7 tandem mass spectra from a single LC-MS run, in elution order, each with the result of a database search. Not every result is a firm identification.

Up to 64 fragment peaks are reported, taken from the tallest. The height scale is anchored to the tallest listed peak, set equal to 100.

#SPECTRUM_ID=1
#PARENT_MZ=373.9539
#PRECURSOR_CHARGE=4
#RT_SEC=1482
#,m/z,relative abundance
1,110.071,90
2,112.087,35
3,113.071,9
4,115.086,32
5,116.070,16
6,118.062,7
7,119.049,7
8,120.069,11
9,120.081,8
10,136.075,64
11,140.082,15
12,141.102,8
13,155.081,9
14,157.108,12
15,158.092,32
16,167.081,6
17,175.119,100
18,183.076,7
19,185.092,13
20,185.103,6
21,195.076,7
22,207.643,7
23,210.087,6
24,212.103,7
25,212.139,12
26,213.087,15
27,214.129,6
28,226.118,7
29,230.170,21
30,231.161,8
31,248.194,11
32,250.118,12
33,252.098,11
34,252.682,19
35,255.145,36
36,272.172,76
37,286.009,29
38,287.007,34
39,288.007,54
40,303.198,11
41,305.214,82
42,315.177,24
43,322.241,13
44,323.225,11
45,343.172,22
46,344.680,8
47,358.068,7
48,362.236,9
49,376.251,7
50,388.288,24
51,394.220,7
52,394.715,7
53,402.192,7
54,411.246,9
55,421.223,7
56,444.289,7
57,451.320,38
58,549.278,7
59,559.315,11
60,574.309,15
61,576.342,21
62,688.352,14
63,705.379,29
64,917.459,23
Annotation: y1 +R = 175.12 | y2 +P = 272.17 | y7 = 917.46 | b1++ +(+304.21)-R = 231.16 | b2 +D = 576.34 | y1-H2O = 157.11 | y1-NH3 = 158.09 | y2-NH3 = 255.15 | b2-NH3 = 559.32 | R-NH3 immonium = 112.09 | Y immonium = 136.08 | whole tag = 305.21
Candidate peptides: {"(+304.21)-RDYDRNPPR": 0.55, "another sequence or form": 0.45}
Measured neutral mass: 1491.786 Da

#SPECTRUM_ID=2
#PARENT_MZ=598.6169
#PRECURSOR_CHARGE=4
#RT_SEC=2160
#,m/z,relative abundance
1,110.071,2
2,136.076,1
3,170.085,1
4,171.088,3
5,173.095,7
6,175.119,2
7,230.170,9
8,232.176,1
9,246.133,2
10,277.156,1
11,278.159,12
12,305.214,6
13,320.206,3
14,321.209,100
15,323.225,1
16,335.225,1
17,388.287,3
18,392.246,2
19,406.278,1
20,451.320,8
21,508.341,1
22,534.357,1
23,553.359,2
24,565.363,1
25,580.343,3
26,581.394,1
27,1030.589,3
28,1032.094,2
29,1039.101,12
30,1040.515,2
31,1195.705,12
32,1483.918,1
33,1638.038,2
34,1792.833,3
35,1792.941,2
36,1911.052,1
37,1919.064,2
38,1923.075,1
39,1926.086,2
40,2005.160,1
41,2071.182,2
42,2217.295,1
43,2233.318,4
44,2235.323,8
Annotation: y1 +K(+304.21) = 451.32 | y5-NH3 = 1195.71 | whole tag = 305.21
Candidate peptides: {"(+304.21)-K(+304.21)GEGAQNQSK(+304.21)K(+304.21)": 0.45, "another sequence or form": 0.55}
Measured neutral mass: 2390.438 Da

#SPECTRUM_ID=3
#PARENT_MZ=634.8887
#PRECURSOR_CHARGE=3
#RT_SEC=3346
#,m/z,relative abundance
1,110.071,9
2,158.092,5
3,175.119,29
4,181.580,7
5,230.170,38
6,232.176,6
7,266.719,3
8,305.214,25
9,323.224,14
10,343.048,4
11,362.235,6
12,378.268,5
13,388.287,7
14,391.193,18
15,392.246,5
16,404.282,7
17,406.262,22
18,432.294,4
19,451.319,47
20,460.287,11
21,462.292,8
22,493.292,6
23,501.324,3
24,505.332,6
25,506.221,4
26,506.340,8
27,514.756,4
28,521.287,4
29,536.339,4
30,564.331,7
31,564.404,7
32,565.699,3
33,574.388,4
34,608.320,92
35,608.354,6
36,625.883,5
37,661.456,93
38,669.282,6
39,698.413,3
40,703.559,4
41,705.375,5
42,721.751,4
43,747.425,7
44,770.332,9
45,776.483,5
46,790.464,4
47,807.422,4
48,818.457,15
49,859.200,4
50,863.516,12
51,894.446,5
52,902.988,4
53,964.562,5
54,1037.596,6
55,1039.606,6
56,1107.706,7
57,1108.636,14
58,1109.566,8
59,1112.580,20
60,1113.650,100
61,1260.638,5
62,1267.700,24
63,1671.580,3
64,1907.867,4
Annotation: -
Candidate peptides: unassigned
Measured neutral mass: 1901.644 Da

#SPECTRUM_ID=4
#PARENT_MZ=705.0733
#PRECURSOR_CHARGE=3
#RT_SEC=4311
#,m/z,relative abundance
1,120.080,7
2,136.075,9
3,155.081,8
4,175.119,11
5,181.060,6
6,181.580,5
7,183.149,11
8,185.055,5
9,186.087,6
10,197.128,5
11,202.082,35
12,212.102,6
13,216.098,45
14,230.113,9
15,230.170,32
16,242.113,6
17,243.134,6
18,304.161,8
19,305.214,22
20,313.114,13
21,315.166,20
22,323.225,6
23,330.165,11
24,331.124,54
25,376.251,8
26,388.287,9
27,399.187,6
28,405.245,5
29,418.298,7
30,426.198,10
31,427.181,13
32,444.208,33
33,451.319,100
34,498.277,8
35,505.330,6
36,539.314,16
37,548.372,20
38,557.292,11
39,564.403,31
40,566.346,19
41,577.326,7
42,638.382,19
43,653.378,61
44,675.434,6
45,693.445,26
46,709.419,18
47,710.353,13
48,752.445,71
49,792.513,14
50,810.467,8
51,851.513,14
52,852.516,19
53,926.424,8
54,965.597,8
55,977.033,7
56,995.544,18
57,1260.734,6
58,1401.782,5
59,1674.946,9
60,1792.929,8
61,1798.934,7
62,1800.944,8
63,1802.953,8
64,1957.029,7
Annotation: y1 +K(+304.21) = 451.32 | y2 +P = 548.37 | y8 = 1260.73 | b3 +(+304.21)-SAN = 577.33 | F immonium = 120.08 | Y immonium = 136.08 | whole tag = 305.21
Candidate peptides: {"(+304.21)-SANIYPNFRPTPK(+304.21)": 0.45, "(+304.21)-ASSVPAGRM(+15.99)RSELK(+304.21)": 0.10, "another sequence or form": 0.45}
More than one sequence is compatible with the scan.
Measured neutral mass: 2112.198 Da

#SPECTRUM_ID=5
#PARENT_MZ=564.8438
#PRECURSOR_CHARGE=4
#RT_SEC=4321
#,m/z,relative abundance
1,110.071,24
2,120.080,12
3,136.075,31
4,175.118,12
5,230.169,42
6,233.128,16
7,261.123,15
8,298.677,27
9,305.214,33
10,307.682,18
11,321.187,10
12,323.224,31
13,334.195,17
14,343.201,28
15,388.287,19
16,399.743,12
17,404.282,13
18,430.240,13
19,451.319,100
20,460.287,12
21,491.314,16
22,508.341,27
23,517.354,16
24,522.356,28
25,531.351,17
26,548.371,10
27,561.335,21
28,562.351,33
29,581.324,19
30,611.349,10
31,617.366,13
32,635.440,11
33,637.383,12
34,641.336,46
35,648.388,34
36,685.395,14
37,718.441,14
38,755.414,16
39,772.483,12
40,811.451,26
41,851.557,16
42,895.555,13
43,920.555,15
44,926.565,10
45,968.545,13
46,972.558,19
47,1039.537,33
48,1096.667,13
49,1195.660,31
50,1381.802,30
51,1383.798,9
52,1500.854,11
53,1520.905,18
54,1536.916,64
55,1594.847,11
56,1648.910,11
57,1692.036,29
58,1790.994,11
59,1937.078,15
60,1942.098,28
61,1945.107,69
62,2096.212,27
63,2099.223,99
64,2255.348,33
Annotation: -
Candidate peptides: no reliable match
Measured neutral mass: 2255.346 Da

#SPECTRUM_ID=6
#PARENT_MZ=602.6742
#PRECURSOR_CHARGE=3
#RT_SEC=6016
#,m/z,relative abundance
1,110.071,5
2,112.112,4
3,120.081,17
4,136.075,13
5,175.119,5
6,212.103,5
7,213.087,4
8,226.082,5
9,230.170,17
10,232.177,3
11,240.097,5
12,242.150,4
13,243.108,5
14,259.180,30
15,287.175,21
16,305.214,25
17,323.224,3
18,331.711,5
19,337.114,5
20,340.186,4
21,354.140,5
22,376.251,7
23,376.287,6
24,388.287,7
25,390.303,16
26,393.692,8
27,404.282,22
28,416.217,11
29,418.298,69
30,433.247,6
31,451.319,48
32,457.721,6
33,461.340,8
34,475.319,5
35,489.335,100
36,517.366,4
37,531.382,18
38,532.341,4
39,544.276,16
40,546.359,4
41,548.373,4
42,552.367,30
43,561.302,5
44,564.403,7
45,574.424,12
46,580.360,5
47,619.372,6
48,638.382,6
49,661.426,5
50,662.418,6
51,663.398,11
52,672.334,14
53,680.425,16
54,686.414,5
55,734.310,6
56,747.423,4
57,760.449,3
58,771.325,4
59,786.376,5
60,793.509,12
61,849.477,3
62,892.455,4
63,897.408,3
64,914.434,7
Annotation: -
Candidate peptides: unidentified
Measured neutral mass: 1805.001 Da

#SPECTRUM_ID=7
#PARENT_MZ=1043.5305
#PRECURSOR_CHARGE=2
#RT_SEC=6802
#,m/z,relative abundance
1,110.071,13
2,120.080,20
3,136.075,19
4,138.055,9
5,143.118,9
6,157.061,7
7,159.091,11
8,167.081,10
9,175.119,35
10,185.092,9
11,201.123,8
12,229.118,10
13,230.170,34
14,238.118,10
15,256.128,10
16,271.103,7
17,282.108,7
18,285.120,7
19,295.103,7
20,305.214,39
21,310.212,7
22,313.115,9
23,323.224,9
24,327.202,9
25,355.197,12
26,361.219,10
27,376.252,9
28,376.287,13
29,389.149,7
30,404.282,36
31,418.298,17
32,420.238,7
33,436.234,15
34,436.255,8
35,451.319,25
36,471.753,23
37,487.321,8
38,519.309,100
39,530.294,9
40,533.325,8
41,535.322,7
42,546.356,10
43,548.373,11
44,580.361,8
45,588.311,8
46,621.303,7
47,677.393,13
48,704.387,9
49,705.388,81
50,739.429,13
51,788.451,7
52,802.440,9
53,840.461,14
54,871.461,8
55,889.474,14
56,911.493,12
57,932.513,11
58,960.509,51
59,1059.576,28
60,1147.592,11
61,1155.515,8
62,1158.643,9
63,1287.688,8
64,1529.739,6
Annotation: -
Candidate peptides: unidentified
Measured neutral mass: 2085.046 Da

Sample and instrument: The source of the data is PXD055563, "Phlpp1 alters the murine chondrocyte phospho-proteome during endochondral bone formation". Derived from Mus musculus. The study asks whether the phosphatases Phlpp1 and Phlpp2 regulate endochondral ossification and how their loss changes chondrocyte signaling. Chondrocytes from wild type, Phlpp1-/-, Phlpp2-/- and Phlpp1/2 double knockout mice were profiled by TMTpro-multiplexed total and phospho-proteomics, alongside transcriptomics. Recorded for this sample: material: chondrocytes; extract: total protein (unenriched); fraction: 04. enzyme=trypsin. The data come from Orbitrap Fusion Lumos.